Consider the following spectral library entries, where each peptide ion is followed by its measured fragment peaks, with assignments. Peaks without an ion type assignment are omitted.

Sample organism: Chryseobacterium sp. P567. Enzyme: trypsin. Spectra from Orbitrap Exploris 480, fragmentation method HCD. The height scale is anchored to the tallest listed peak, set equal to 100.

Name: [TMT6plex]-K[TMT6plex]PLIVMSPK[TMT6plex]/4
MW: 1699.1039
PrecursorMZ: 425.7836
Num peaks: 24
191.08 2 int MS-CO
211.14 2 int PL
219.08 2 int MS
230.17 13 intact tag
237.17 33 y2²⁺
280.68 2 y3²⁺
294.22 9 b1²⁺
324.23 1 int PLI
342.74 3 b2²⁺
376.28 39 y1
399.29 57 b3²⁺
455.83 100 b4²⁺
473.33 53 y2
505.36 66 b5²⁺
542.35 2 y3-H2O
560.36 12 y3
570.88 9 b6²⁺
587.43 5 b1
614.40 1 b7²⁺
673.39 4 y4-H2O
691.40 4 y4
797.56 3 b3
910.65 5 b4
1009.72 2 b5
Posterior probability: 99%